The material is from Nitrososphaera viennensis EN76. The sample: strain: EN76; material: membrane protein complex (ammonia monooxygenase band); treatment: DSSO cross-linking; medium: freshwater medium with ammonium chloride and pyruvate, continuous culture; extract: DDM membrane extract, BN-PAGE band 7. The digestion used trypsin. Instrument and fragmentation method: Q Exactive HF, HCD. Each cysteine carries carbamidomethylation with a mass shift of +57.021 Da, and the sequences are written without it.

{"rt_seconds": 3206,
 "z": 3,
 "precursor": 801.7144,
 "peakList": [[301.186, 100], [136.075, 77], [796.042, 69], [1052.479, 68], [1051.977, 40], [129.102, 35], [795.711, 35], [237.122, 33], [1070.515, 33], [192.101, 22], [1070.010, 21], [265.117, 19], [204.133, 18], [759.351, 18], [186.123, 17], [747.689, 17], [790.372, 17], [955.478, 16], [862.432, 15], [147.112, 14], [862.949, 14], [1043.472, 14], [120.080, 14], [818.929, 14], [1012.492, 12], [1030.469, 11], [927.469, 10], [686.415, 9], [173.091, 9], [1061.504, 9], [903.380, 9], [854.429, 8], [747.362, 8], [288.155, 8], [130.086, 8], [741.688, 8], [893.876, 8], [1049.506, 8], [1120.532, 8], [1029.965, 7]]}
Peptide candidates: unknown
Measured neutral mass: 2402.121 Da